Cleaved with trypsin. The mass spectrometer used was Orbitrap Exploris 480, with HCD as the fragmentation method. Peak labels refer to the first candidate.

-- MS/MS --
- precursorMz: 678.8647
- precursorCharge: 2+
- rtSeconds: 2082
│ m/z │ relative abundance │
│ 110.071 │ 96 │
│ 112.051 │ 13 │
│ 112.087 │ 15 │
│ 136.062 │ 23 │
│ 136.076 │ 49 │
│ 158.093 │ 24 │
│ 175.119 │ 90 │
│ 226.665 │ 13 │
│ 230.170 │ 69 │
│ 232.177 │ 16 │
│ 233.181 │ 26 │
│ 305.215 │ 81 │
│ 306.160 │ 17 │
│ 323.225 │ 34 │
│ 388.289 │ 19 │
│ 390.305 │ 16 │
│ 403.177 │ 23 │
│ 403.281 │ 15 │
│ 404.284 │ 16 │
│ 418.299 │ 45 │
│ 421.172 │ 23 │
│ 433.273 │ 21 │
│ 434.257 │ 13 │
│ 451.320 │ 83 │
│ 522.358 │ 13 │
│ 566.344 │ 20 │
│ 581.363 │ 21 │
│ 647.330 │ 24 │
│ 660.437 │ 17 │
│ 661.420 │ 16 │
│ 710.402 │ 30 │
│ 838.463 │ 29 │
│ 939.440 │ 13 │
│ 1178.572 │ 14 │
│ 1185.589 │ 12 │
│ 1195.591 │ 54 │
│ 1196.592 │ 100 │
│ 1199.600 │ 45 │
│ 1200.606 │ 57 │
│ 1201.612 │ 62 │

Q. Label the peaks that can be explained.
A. 175.119: y1, 306.160: y2, 647.330: y5, 939.440: y7, 418.299: b1, 581.363: b2, 710.402: b3, 838.463: b4, 158.093: y1-NH3, 403.177: y3-NH3, 390.305: a1, 421.172: int. YEQ, 112.087: immonium R-NH3, 136.076: immonium Y, 305.215: whole tag

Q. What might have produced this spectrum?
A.
- (+304.21)-LYEQVNMR	very high

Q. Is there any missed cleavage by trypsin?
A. None.